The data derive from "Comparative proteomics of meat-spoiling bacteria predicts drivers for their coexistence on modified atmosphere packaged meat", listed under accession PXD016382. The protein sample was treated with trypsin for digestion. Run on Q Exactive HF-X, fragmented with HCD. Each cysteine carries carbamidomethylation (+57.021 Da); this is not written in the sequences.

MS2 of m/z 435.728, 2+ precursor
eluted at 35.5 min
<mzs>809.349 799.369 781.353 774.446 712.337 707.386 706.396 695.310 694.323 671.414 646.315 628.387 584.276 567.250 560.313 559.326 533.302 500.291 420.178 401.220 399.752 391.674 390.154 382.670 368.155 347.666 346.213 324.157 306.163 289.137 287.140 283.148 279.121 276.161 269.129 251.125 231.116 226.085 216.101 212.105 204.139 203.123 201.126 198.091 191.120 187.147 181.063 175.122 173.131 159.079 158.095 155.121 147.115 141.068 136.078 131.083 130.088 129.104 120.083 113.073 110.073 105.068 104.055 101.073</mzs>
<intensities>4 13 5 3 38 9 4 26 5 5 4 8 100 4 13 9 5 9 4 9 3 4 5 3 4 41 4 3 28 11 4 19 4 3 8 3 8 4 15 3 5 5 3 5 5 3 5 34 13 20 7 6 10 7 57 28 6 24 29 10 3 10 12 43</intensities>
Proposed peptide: YFGNIEK (firm)
Molecular formula: C41H59N9O12 | Backbone bonds with an ion: 4 of 6
What each peak is: imm Y = 136.078, imm F = 120.083, y1-H2O+ = 129.104, a2+ = 283.148, y5+ = 560.313, y1+ = 147.115, y6+ = 707.386, y1-NH3+ = 130.088, y2+ = 276.161